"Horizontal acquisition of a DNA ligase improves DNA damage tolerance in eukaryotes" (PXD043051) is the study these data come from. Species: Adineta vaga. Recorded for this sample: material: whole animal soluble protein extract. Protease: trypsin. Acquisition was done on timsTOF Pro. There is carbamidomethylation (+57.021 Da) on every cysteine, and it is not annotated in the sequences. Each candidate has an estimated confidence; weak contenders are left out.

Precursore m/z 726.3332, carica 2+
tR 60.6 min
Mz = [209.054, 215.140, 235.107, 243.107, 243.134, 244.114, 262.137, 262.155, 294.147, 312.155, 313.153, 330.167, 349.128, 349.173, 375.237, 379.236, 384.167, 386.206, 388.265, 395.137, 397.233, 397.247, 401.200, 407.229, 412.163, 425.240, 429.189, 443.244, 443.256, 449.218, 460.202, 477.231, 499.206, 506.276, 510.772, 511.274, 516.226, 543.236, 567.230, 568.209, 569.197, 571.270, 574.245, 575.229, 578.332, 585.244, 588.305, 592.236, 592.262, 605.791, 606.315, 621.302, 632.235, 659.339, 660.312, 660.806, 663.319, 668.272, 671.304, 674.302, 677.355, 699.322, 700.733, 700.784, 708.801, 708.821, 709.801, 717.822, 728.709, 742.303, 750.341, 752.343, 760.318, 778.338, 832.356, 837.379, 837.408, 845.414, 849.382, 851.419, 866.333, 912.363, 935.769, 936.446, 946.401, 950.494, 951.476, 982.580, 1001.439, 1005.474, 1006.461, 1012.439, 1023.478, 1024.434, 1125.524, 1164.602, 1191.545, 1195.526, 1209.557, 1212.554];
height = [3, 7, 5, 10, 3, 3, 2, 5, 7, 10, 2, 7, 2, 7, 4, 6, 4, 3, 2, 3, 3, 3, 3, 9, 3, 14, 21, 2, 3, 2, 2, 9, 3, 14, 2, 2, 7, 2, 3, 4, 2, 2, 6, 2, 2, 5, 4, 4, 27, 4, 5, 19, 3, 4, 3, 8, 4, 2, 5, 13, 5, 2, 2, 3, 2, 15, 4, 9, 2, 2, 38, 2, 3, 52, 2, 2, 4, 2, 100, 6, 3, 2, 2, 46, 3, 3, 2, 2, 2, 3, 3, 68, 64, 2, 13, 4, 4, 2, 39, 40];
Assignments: 262.155 = y2 +SR, 375.237 = y3 +I, 506.276 = y4 +M, 621.302 = y5 +D, 750.341 = y6 +E, 936.446 = y8 +SV, 1023.478 = y9 +S, 1209.557 = y10 +W, 243.107 = b2 +NQ, 429.189 = b3 +W, 516.226 = b4 +S, 946.401 = b8, 1005.474 = y9-H2O, 1006.461 = y9-NH3, 1191.545 = y10-H2O, 660.312 = y11-H2O²⁺, 660.806 = y11-NH3²⁺, 412.163 = b3-NH3, 585.244 = b5-H2O, 401.200 = a3, 717.822 = prec-NH3²⁺
Match: NQWSSVEDMISR 0.99
Monoisotopic mass: 1450.6511 Da; Precursor error: +0.5 ppm; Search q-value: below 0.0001; From protein: AB hydrolase-1 domain-containing protein (EDS130_LOCUS85, A0A815P597); Position in protein: 169-180; Order not shown by the fragments: N1-Q2, S5-V6, S11-R12